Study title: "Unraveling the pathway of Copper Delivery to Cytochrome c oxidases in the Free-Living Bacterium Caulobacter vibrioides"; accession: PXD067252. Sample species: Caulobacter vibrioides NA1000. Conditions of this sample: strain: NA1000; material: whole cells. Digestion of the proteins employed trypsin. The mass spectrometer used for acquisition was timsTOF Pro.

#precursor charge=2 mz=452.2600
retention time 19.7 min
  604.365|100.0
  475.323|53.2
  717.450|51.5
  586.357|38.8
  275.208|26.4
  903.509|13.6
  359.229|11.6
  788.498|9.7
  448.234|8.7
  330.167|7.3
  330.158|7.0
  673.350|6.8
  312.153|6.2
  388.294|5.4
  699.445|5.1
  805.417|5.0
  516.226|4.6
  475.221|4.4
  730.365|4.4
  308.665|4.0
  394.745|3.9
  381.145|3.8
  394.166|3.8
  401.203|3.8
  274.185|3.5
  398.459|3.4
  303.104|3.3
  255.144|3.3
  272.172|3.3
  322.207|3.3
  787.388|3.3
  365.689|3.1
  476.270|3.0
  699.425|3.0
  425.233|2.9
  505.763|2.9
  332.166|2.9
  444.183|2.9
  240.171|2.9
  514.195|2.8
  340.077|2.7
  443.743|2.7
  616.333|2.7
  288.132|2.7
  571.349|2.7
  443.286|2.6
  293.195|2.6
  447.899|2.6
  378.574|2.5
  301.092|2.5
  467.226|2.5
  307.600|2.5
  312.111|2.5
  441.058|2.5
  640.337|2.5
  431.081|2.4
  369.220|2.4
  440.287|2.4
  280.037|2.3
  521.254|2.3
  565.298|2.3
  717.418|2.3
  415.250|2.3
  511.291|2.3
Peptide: N[+0.9840]AIESIKK (0.99)
Mods: deamidation on N1
Elemental formula: C39H70N10O14
Precursor error: -2.0 ppm
Protein: UPF0339 protein CC_2965 (CC_2965, Q9A478)
Location: 40-47
Measured neutral mass: 902.505 Da
Order taken from the database: none
What each peak is: y2 275.208 | internal-IES-H2O 312.153 | internal-IES 330.167 | y6^2+ 359.229 | y3 388.294 | y7^2+ 394.745 | internal-AIES 401.203 | precursor-NH3^2+ 443.743 | y4 475.323 | b5 516.226 | y5-H2O 586.357 | y5 604.365 | y6-H2O 699.445 | y6 717.450 | y7 788.498 | precursor 903.509